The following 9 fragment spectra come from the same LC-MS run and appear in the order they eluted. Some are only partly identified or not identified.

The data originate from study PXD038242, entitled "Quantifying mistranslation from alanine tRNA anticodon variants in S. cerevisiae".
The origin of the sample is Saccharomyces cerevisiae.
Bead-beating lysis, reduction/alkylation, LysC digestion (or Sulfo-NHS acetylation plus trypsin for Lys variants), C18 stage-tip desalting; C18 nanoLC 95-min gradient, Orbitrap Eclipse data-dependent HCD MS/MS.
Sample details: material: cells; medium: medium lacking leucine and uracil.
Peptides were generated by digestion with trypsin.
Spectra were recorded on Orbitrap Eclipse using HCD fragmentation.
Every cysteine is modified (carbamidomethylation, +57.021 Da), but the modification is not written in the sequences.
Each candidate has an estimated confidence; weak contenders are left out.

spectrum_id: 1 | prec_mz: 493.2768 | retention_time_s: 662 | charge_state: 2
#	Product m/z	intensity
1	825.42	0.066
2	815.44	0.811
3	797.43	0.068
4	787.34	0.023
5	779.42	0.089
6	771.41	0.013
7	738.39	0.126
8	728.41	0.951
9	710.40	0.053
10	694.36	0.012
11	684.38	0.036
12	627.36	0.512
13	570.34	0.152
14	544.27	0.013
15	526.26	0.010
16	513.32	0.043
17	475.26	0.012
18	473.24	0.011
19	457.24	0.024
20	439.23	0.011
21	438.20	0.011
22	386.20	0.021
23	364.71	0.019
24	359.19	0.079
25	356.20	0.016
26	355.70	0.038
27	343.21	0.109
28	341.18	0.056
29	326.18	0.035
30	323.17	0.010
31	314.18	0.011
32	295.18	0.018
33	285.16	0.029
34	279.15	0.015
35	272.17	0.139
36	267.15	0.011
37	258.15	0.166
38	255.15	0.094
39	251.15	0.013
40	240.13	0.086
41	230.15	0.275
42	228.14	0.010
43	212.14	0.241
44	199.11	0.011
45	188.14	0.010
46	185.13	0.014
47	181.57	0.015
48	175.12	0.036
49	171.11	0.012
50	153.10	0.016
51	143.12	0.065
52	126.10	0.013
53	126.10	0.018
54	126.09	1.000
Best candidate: K[Acetyl]STGGK[Acetyl]APR
Confidence in the match: 90%
Formula: C41H72N14O14
Bonds covered: 8 of 8
Annotated peaks:
K(ac)-NH3 immonium	126.09
a_1	143.12
y_1	175.12
GK[Acetyl] internal	228.14
a_2	230.15
b_2-H2O	240.13
y_2-NH3	255.15
b_2	258.15
y_2	272.17
GGK[Acetyl] internal	285.16
y_6(2+)	314.18
y_3-NH3	326.18
b_3-H2O	341.18
y_3	343.21
y_7-H2O(2+)	355.70
y_7-NH3(2+)	356.20
b_3	359.19
y_7(2+)	364.71
TGGK[Acetyl] internal	386.20
b_5	473.24
y_4	513.32
y_5	570.34
y_6	627.36
y_7-H2O	710.40
y_7	728.41
y_8-H2O	797.43
y_8	815.44

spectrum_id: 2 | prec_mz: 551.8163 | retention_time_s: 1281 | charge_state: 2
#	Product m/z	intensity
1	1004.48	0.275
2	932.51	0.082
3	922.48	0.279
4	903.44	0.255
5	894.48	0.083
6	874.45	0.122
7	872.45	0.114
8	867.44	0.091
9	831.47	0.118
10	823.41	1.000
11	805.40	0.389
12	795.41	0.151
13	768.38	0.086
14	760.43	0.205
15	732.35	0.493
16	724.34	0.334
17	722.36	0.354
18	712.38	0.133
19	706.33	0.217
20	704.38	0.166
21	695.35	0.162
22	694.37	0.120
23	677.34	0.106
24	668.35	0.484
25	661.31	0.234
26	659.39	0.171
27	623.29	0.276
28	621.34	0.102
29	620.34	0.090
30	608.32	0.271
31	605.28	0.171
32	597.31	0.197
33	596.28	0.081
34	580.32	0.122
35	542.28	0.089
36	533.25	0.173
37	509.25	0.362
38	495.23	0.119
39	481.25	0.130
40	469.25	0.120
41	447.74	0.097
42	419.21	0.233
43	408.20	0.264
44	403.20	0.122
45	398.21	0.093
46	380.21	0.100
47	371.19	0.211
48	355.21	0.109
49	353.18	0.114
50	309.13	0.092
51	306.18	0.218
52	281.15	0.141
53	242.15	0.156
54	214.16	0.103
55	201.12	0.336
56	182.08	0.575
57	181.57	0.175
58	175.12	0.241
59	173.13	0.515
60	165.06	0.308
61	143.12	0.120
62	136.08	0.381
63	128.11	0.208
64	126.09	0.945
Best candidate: GLTATGK[Acetyl]K[Acetyl]SR
Confidence in the match: 40%
Annotated peaks:
K(ac)-NH3 immonium	126.09
a_2	143.12
y_1	175.12
y_5	659.39
y_6	760.43
y_7	831.47
y_8	932.51

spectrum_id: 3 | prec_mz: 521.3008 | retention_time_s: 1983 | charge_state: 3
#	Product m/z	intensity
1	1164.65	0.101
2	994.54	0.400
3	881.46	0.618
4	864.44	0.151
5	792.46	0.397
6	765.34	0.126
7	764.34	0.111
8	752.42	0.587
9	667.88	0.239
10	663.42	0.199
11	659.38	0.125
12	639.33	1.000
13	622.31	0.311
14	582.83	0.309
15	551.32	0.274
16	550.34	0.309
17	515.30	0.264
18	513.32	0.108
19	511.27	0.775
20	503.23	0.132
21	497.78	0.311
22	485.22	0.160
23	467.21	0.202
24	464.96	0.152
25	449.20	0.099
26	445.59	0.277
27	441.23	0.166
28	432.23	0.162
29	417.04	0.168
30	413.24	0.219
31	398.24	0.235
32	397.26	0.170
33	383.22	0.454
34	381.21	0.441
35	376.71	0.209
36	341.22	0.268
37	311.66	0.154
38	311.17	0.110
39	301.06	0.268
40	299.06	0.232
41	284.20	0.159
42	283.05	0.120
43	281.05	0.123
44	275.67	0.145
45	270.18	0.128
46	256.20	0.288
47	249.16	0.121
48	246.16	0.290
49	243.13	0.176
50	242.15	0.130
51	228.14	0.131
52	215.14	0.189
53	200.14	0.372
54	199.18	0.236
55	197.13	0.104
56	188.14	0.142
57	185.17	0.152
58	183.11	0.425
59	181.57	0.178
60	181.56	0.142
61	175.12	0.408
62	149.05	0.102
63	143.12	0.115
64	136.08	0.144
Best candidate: QVK[Acetyl]K[Acetyl]LEIQQHAR
Confidence in the match: 90%
Formula: C68H116N22O20
Bonds covered: 10 of 11
Annotated peaks:
K(ac) immonium	143.12
y_1	175.12
a_2	200.14
LE-CO internal	215.14
b_2	228.14
IQ internal	242.15
LE internal	243.13
y_2	246.16
K[Acetyl]L-CO internal	256.20
VK[Acetyl] internal	270.18
b_4-H2O(2+)	275.67
K[Acetyl]L internal	284.20
y_5-NH3(2+)	311.66
b_5(2+)	341.22
y_6(2+)	376.71
b_3-NH3	381.21
y_3	383.22
b_3	398.24
K[Acetyl]LE internal	413.24
y_7-H2O(2+)	432.23
y_7(2+)	441.23
y_10(3+)	445.59
y_8(2+)	497.78
y_4	511.27
precursor-H2O(3+)	515.30
b_4-H2O	550.34
b_4-NH3	551.32
y_9(2+)	582.83
y_5-NH3	622.31
y_5	639.33
b_5-H2O	663.42
y_10(2+)	667.88
y_6	752.42
b_6-H2O	792.46
y_7-NH3	864.44
y_7	881.46
y_8	994.54
y_9	1164.65

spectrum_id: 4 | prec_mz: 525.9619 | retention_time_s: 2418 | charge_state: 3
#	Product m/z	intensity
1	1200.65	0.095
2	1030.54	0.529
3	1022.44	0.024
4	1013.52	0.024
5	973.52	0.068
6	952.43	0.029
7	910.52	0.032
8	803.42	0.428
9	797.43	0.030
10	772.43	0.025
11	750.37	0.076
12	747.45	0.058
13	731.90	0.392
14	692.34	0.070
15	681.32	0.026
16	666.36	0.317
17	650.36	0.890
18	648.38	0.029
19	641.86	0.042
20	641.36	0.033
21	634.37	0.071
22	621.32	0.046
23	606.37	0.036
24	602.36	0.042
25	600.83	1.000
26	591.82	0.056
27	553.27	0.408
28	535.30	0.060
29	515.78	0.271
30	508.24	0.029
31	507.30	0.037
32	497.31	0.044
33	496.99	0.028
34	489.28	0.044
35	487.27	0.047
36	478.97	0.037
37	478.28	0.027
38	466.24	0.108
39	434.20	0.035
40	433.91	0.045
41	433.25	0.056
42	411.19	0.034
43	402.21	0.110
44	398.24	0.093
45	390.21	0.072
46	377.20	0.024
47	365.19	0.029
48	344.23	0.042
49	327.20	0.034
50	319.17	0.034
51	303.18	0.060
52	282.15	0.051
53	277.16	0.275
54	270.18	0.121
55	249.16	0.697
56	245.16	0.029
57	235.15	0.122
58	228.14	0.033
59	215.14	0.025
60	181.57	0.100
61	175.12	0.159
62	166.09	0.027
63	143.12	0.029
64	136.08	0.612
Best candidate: LYVK[Acetyl]GK[Acetyl]HLSYQR
Confidence in the match: 90%
Formula: C73H114N20O19
Bonds covered: 11 of 11
Annotated peaks:
Y immonium	136.08
K(ac) immonium	143.12
y_1	175.12
K[Acetyl]G internal	228.14
a_2	249.16
VK[Acetyl] internal	270.18
b_2	277.16
y_2	303.18
VK[Acetyl]G internal	327.20
GK[Acetyl]H internal	365.19
K[Acetyl]GK[Acetyl] internal	398.24
y_6(2+)	402.21
YVK[Acetyl] internal	433.25
y_10(3+)	433.91
y_3	466.24
GK[Acetyl]HL internal	478.28
y_7(2+)	487.27
VK[Acetyl]GK[Acetyl] internal	497.31
y_8(2+)	515.78
K[Acetyl]GK[Acetyl]H internal	535.30
y_4	553.27
y_9-H2O(2+)	591.82
y_9(2+)	600.83
y_10-H2O(2+)	641.36
y_10-NH3(2+)	641.86
y_10(2+)	650.36
y_5	666.36
y_11(2+)	731.90
y_6	803.42
b_7	910.52
y_7	973.52
y_8-NH3	1013.52
y_8	1030.54
y_9	1200.65

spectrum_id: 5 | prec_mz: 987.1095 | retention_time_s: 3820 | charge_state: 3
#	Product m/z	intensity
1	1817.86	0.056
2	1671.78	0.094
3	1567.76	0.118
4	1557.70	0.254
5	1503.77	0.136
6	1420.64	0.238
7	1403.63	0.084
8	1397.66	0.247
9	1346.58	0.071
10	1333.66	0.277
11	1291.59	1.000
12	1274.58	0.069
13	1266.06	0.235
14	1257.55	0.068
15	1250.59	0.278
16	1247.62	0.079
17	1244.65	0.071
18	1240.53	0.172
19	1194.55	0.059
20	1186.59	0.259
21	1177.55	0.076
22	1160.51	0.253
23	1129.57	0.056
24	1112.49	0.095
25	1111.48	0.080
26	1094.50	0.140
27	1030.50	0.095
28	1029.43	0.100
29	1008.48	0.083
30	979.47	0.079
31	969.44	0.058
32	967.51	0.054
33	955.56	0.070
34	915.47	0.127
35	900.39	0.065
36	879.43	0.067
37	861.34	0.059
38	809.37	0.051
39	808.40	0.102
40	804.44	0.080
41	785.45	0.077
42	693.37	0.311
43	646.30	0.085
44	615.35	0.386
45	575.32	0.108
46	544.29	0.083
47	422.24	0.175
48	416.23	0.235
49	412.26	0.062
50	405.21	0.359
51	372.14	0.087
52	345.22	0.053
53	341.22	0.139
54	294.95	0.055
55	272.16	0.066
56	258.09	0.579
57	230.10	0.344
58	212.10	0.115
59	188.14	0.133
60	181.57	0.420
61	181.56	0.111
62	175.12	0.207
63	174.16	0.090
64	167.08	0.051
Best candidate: GLPCPNPNCMFLHEPGEEADSFNK[Acetyl]R with an M+1 precursor
Confidence in the match: 99%
Formula: C126H188N36O41S3
Bonds covered: 13 of 24
Annotated peaks:
y_1	175.12
y_2	345.22
CPN internal	372.14
y_11(2+)	646.30
y_5	693.37
y_6	808.40
y_7	879.43
y_8	1008.48
y_19(2+)	1160.51
y_10	1194.55
y_21-NH3(2+)	1257.55
y_21(2+)	1266.06
y_11-NH3	1274.58
y_11	1291.59
y_12	1420.64
y_13	1557.70
y_15	1817.86

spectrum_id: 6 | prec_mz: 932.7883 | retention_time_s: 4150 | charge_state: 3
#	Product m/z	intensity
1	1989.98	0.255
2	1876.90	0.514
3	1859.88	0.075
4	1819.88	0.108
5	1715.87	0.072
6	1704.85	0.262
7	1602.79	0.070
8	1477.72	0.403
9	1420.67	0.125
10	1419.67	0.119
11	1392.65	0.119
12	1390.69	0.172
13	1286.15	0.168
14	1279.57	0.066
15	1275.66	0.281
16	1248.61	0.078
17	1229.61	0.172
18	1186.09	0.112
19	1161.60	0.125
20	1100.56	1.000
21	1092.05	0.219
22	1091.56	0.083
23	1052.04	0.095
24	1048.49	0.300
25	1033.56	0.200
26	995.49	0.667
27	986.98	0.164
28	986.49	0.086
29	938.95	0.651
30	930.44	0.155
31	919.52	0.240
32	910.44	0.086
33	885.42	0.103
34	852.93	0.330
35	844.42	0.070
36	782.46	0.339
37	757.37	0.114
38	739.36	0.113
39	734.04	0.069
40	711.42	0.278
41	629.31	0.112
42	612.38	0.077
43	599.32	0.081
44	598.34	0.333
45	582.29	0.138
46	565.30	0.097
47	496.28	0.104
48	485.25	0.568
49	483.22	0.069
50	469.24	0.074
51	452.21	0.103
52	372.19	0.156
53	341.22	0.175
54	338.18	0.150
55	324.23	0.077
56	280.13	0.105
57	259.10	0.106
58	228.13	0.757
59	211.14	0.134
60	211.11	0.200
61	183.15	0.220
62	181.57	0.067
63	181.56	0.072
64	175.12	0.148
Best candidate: IYQQSVK[Acetyl]ENPFGNSIYQQGFYSR with an M+1 precursor
Confidence in the match: 65%
Alternative assignments: IYQQSVK[Acetyl]EN[Deamidated]PFGNSIYQQGFYSR (5%); IYQQSVK[Acetyl]ENPFGN[Deamidated]SIYQQGFYSR (5%)
The 1 Da shift has two readings: isotope or deamidation.
Annotated peaks (top candidate):
y_1	175.12
y_5	629.31
y_6	757.37
y_7	885.42
y_8	1048.49
b_10	1229.61
y_10	1248.61
y_12	1419.67
y_12 isotope	1420.67

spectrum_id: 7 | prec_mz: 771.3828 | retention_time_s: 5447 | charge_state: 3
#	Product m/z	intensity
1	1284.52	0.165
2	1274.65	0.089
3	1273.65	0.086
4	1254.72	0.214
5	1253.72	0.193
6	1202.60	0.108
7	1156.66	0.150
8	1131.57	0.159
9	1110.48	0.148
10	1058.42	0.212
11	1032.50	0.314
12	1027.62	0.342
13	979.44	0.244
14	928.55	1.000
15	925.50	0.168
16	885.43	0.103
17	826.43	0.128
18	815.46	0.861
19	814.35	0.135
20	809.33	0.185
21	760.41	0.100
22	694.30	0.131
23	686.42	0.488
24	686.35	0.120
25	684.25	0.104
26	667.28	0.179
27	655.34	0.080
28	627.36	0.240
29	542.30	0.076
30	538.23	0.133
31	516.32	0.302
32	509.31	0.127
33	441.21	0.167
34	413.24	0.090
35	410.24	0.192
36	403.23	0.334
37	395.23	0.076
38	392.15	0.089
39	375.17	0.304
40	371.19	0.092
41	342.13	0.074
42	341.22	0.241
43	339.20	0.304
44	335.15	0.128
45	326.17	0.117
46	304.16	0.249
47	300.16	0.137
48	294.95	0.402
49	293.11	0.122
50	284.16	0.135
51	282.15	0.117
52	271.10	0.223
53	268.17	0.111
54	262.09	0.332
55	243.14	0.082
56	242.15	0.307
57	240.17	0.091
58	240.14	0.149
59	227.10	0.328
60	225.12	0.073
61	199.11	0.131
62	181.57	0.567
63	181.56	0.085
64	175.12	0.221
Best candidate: TCIYEFEDPEVLEK[Acetyl]IVER with an M+1 precursor
Confidence in the match: 99%
Formula: C103H159N23O35S
Bonds covered: 15 of 17
Annotated peaks:
y_1	175.12
PE-CO internal	199.11
LE-H2O internal	225.12
PE internal	227.10
LE internal	243.14
b_2	262.09
EK[Acetyl]-H2O internal	282.15
YE internal	293.11
EK[Acetyl] internal	300.16
y_2	304.16
PEV internal	326.17
EDP internal	342.13
b_3	375.17
FED internal	392.15
LEK[Acetyl]-H2O internal	395.23
y_3	403.23
LEK[Acetyl] internal	413.24
y_4	516.32
b_4	538.23
y_10(2+)	627.36
b_5	667.28
y_5	686.42
b_6	814.35
y_6	815.46
y_7	928.55
y_8	1027.62
b_8	1058.42
y_9	1156.66
y_10	1253.72
y_10 isotope	1254.72
b_10	1284.52

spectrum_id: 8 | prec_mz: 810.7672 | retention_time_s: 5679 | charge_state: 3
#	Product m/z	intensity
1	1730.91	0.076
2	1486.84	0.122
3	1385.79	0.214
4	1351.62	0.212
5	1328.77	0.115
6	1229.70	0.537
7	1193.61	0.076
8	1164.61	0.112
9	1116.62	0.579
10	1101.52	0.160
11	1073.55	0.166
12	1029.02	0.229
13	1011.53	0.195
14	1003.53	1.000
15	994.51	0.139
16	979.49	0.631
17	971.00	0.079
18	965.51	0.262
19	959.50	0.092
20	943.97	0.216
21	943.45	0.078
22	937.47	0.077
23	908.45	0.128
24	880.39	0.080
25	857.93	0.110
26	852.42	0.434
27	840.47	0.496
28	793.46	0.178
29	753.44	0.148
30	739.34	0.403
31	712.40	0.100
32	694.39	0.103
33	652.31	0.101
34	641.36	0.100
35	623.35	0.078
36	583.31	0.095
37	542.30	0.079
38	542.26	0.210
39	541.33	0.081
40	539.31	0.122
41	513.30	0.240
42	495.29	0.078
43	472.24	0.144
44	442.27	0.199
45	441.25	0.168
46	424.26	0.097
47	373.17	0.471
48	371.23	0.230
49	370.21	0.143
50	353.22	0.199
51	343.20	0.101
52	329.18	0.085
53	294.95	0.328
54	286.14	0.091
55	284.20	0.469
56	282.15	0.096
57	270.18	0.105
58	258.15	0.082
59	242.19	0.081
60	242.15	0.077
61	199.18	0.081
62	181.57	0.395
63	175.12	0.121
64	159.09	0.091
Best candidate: IK[Acetyl]SAAWDETGVLIYSTLNHIR with an M+1 precursor
Confidence in the match: 98%
Formula: C110H173N29O33
Bonds covered: 15 of 20
Annotated peaks:
W immonium	159.09
y_1	175.12
K[Acetyl]S internal	258.15
GVL internal	270.18
b_2	284.20
K[Acetyl]SA internal	329.18
b_3-H2O	353.22
b_3	371.23
b_4-H2O	424.26
b_4	442.27
b_5-H2O	495.29
b_5	513.30
y_4	539.31
b_10-H2O(2+)	542.26
y_6	753.44
y_7	840.47
b_8	943.45
y_17(2+)	994.51
y_8	1003.53
y_19(2+)	1073.55
b_10	1101.52
y_9	1116.62
y_10	1229.70
y_11	1328.77
y_12	1385.79
y_13	1486.84
y_15	1730.91

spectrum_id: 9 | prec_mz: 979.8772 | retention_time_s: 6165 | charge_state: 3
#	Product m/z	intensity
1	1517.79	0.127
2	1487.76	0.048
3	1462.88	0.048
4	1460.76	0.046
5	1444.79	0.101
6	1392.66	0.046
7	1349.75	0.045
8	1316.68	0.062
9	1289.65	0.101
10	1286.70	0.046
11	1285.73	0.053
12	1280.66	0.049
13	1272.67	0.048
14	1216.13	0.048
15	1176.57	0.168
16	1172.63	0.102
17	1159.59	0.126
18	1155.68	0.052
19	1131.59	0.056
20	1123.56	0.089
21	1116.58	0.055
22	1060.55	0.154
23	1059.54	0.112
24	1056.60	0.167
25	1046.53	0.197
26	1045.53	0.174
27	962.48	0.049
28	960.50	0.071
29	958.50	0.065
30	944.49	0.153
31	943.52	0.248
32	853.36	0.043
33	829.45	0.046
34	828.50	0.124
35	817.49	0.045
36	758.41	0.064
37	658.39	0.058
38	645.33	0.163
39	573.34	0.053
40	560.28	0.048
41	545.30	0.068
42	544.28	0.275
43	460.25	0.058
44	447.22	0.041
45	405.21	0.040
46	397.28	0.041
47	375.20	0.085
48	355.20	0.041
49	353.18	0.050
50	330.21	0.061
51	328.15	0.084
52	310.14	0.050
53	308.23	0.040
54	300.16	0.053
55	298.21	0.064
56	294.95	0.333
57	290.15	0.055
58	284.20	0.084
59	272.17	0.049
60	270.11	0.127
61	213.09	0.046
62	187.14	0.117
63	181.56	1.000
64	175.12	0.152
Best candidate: IALVGP[Oxidation]NGVGK[Acetyl]STLLK[Acetyl]IMTGELTPQSGR
Confidence in the match: 30%
Alternative assignments: IALVGPNGVGK[Acetyl]STLLK[Acetyl]IM[Oxidation]TGELTPQSGR (10%)
Positional isomers that this scan does not fully resolve.
Annotated peaks (top candidate):
y_1	175.12
ALV internal	284.20
b_3	298.21
GEL internal	300.16
b_4	397.28
y_5	544.28
y_6	645.33
y_7	758.41
y_9	944.49
y_10	1045.53
y_10 isotope	1046.53
y_11	1176.57
y_12	1289.65